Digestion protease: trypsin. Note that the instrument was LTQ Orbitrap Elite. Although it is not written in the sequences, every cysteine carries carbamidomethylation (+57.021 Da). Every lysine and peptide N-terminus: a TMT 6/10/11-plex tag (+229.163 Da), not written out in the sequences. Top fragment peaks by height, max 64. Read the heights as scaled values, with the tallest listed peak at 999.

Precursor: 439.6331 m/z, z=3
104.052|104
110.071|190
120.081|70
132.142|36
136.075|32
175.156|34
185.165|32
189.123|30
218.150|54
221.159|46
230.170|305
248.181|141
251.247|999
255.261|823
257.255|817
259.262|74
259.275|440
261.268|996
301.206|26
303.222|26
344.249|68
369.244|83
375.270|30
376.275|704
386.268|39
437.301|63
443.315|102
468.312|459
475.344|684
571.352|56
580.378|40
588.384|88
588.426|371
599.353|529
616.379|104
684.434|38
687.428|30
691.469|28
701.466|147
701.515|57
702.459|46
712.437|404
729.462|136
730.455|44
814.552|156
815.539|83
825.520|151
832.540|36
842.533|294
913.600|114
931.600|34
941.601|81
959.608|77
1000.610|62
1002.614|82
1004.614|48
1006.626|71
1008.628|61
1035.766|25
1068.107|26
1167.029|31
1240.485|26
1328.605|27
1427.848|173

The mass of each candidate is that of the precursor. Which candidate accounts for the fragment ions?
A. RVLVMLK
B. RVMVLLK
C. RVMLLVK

Answer C: RVMLLVK. b and y ions that find a matching peak: 4 for A, 6 for B and 10 for C.

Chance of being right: 99%
Matched peaks: 376.275 -> y_1; 475.344 -> y_2; 588.426 -> y_3; 701.515 -> y_4; 832.540 -> y_5; 386.268 -> b_1; 616.379 -> b_3; 729.462 -> b_4; 842.533 -> b_5; 941.601 -> b_6; 815.539 -> y_5-NH3; 468.312 -> b_2-NH3; 599.353 -> b_3-NH3; 712.437 -> b_4-NH3; 825.520 -> b_5-NH3; 588.384 -> a_3; 701.466 -> a_4; 814.552 -> a_5; 104.052 -> Imm-M; 230.170 -> cleaved tag